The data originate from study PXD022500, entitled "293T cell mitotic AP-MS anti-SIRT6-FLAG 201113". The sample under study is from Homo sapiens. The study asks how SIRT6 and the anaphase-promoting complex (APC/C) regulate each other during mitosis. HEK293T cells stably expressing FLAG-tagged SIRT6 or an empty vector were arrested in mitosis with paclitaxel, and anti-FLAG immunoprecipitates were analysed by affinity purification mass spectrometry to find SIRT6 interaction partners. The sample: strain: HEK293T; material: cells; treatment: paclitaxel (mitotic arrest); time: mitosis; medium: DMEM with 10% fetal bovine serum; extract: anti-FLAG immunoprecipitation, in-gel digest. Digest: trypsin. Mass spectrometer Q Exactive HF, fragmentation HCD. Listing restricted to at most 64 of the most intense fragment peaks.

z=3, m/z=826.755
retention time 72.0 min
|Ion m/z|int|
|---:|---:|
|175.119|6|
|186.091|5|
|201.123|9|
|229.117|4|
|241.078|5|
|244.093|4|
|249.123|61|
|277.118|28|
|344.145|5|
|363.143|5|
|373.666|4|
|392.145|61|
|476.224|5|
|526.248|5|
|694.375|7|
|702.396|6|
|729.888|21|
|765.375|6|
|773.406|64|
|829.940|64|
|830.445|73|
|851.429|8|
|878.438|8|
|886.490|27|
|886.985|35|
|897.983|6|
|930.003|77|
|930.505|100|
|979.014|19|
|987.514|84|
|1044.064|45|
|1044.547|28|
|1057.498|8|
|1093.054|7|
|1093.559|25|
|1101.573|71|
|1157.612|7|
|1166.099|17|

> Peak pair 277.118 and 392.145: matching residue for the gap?
Peak-to-peak difference 115.027; matches aspartate (D), residue mass 115.027.

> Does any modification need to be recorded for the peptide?
No, nothing to report.

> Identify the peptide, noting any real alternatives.
FEDLDSLLSALSLNEESLGNRR
Match confidence: confident, 99%

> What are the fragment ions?
175.119 y1, 201.123 internal SL, 229.117 internal DL, 244.093 internal NE, 249.123 a2, 277.118 b2, 344.145 internal DLD, 392.145 b3, 694.375 y12^2, 702.396 y6, 729.888 y13^2, 773.406 y14^2, 829.940 y15^2, 830.445 y15^2+i, 886.490 y16^2, 886.985 y16^2+i, 930.003 y17^2, 930.505 y17^2+i, 979.014 y18-17^2, 987.514 y18^2, 1044.064 y19^2, 1057.498 y9-17, 1093.054 y20-17^2, 1101.573 y20^2, 1166.099 y21^2

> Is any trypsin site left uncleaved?
No cut occurred after R21, so the count is 1.

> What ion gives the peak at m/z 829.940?
Peak m/z 829.940 -> y15^2: the last 15 residues (LSALSLNEESLGNRR), charge 2+.

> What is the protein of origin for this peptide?
Eukaryotic translation initiation factor 4B (EIF4B, P23588), residues 144 to 165.